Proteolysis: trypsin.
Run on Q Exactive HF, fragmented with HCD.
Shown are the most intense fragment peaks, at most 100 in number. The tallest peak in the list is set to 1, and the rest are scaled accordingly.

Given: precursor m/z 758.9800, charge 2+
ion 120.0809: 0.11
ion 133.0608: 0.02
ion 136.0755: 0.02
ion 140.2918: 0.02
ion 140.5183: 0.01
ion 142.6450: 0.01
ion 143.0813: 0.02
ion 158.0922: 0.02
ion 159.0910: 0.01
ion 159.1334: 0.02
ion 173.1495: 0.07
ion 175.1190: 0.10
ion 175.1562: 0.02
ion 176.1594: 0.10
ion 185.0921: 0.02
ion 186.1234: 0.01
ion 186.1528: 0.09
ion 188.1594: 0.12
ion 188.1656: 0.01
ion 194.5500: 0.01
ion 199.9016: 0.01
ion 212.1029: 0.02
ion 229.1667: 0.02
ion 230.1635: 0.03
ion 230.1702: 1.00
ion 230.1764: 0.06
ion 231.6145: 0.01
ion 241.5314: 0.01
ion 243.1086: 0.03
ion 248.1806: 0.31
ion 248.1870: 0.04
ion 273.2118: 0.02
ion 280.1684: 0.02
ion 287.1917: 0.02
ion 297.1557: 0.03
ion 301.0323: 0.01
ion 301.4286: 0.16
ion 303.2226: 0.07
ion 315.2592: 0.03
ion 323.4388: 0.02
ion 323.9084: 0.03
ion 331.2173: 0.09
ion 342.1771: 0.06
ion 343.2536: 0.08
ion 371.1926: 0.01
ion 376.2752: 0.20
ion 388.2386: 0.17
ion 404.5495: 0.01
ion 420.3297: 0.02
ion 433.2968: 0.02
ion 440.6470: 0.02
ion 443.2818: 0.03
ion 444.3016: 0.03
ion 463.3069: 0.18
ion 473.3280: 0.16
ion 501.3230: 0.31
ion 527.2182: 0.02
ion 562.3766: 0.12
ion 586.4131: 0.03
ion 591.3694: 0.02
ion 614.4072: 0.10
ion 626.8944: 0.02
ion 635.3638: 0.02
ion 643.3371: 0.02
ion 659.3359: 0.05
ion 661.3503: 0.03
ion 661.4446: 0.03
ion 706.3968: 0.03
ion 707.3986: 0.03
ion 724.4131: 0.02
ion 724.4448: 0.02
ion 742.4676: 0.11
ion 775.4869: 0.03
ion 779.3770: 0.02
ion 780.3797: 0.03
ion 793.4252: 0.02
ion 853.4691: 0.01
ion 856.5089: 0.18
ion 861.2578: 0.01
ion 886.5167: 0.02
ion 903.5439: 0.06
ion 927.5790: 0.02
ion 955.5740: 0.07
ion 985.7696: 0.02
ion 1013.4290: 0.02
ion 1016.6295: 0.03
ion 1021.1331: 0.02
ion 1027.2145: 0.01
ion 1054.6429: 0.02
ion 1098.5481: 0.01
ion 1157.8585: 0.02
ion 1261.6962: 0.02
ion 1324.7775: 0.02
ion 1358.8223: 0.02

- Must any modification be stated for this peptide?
  Yes, report a TMT 6/10/11-plex tag on the N-terminus and a TMT 6/10/11-plex tag on K10.

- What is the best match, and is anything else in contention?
  [+229.1629]-TGLIQNVVSK[+229.1629] [very high, 99%]

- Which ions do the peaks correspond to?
  376.28 y1, 463.31 y2, 562.38 y3, 661.44 y4, 775.49 y5, 903.54 y6, 1016.63 y7, 331.22 b1, 388.24 b2, 501.32 b3, 614.41 b4, 742.47 b5, 856.51 b6, 955.57 b7, 1054.64 b8, 886.52 y6-NH3, 303.22 a1, 473.33 a3, 586.41 a4, 927.58 a7, 342.18 internal QNV, 230.17 tag ion

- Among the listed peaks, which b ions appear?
  b1, b2, b3, b4, b5, b6, b7 and b8.

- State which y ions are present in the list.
  y1, y2, y3, y4, y5, y6 and y7.